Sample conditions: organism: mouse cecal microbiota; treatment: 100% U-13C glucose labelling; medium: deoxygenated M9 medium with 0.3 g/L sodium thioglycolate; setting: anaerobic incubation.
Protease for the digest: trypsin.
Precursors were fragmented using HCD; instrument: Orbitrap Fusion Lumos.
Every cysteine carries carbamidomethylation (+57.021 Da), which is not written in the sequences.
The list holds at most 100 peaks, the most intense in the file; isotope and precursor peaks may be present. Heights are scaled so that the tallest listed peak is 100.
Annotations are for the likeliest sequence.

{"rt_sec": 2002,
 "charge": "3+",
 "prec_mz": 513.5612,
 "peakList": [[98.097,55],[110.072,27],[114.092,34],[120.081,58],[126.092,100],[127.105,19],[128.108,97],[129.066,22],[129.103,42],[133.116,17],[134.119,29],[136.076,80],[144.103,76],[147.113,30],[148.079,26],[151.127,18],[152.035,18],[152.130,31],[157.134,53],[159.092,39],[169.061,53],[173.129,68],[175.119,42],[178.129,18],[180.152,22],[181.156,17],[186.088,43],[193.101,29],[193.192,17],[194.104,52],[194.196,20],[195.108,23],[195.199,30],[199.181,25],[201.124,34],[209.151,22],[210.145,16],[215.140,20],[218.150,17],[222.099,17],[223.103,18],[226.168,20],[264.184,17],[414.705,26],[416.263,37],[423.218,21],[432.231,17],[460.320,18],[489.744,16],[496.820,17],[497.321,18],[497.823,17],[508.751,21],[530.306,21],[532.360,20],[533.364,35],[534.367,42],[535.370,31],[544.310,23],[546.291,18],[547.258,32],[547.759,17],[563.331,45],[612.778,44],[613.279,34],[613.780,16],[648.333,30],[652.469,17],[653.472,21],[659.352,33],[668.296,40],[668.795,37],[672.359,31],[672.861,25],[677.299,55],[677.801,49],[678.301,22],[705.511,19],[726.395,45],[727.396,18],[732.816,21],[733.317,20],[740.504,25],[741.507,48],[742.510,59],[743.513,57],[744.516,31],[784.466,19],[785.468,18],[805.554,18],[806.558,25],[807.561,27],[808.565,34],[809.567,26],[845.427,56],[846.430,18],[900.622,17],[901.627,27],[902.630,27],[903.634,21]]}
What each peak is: y1 +R (175.119) | y4 +GAI (416.263) | y5 +F (563.331) | y6 +Y (726.395) | y7^2+ +H (432.231) | y8^2+ +D (489.744) | y9^2+ +D (547.258) | y10^2+ +M (612.778) | y11^2+ +E (677.299) | b2 +GQ (186.088) | y11-18^2+ (668.296) | y12-17^2+ (732.816) | b2-17 (169.061) | imm(H) (110.072) | imm(F) (120.081) | imm(Y) (136.076) | y9^2+ 13C (547.759) | y10^2+ 13C (613.279) | y10^2+ 13C2 (613.780) | y11-18^2+ 13C (668.795) | y11^2+ 13C (677.801) | y11^2+ 13C2 (678.301) | y6 13C (727.396) | y12-17^2+ 13C (733.317)
Proposed sequence: GQEMDDHYFGAIR
P(correct): 0.70
Close rivals: GQEMDDHYFGALR (confidence 0.30)